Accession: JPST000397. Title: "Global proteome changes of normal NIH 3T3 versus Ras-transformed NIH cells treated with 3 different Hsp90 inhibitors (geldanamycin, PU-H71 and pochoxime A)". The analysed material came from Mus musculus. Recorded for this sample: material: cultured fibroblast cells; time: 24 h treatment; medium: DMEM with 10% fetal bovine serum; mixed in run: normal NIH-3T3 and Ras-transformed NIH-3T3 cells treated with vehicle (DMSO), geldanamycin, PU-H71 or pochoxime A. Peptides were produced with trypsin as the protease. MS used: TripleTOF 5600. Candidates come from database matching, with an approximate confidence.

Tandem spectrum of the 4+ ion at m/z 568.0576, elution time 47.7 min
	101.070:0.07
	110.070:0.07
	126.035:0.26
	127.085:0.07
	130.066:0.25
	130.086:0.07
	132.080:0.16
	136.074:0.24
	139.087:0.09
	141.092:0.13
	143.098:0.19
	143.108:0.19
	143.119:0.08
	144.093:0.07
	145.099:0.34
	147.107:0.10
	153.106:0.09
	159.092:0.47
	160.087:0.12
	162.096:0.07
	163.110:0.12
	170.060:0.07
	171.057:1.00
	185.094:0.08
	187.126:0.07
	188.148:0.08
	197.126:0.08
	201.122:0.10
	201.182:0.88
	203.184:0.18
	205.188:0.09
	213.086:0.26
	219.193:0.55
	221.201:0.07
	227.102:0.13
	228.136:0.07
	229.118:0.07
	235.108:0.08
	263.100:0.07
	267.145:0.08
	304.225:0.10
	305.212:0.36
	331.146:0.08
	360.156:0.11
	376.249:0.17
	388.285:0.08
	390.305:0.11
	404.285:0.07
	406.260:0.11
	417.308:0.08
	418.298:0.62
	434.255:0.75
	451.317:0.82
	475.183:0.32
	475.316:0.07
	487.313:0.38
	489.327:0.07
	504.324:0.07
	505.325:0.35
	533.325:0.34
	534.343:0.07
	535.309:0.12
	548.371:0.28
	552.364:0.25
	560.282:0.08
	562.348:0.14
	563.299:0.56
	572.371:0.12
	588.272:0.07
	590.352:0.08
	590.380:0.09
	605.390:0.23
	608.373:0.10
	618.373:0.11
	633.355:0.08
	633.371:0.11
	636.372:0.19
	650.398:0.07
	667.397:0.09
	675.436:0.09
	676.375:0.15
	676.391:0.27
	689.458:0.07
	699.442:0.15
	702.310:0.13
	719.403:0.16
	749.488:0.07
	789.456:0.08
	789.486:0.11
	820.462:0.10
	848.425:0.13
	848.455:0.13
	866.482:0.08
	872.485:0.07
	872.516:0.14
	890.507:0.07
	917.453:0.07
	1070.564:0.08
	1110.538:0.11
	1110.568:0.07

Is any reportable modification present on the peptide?
Yes, list an iTRAQ 8-plex tag on the N-terminus and an iTRAQ 8-plex tag on K13.

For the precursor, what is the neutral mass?
Take the m/z, subtract 1.00728, multiply what remains by 4, and you get 2268.201 Da.

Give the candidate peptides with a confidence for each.
(itraq8)-EVWFFGLQYQDTK(itraq8)
Est. probability: 99%
Could also be: none

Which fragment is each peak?
y(1) = 451.317, y(2) = 552.364, y(3) = 667.397, b(1) = 434.255, b(2) = 533.325, b(3) = 719.403, b(4) = 866.482, b(6) = 1070.564, b(4)-H2O = 848.455, a(1) = 406.260, a(2) = 505.325, immonium Q = 101.070, immonium Y = 136.074, immonium W = 159.092, whole tag = 305.212

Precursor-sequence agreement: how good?
-1.2 ppm, based on a calculated m/z of 568.0583.

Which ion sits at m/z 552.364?
That peak, m/z 552.364, is y(2): the last 2 residues (TK), charge 1+.